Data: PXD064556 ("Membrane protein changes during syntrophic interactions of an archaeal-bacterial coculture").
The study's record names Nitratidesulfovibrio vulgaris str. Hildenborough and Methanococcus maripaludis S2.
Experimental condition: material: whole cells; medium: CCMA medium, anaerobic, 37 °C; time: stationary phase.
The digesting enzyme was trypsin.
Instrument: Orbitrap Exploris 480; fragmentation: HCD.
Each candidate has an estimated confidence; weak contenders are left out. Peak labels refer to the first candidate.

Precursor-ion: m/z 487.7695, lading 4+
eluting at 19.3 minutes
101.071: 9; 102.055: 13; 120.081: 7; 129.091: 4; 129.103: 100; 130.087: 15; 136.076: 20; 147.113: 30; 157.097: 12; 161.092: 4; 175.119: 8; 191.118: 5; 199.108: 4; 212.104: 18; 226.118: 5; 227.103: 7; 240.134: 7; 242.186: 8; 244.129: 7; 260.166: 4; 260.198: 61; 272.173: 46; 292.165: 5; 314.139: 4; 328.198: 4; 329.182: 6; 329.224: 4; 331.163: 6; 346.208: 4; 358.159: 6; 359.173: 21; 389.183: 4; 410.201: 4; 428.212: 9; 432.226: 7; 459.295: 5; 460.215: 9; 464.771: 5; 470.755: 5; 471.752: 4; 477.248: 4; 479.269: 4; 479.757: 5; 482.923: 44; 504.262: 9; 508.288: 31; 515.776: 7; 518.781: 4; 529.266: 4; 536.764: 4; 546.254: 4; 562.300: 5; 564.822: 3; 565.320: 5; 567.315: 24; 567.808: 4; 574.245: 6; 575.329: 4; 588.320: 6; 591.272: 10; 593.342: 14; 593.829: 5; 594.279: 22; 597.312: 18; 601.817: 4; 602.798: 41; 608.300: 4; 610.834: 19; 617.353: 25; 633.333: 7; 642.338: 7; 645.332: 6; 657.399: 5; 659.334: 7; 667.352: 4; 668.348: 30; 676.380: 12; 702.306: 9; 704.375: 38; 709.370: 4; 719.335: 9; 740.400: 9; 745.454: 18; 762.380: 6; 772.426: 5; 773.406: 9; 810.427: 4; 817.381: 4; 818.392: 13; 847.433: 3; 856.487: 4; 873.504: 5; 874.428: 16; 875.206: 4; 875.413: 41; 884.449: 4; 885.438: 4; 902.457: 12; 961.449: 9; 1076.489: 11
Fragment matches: 129.103 y1-H2O | 147.113 y1 | 136.076 Imm-Y | 597.312 y10 2+ | 130.087 y1-NH3 | 102.055 Imm-E | 902.457 y8 | 101.071 Imm-Q | 773.406 y7 | 242.186 b2 | 515.776 y9 2+ | 642.338 b6 | 645.332 y11-NH3 2+ | 329.182 y3-NH3 | 588.320 b10 2+ | 459.295 y4 | 346.208 y3 | 709.370 y12-H2O 2+ | 329.224 b3 | 884.449 y8-H2O | 328.198 y3-H2O | 885.438 y8-NH3 | 810.427 y14 2+
Possible identities: {"IKSPSEIYKEGQEIQAK": 0.90}
Calculated mass: 1947.0313 Da
Error: +9.0 ppm
Matched intensity: 26%
Protein match: Small ribosomal subunit protein bS1 (rpsA, Q726F8)
Protein positions: 504-520
Order taken from the database: I1-K2, P4-E6, G11-E13, Q15-A16
Likely interfering peptide: KDSPYQKLEDLK/3 at m/z 488.60, with 244.129 b2 | 260.198 y2 | 331.163 b3 | 428.212 b4 | 617.353 y5 | 719.335 b6 | 847.433 b7 | 873.504 y7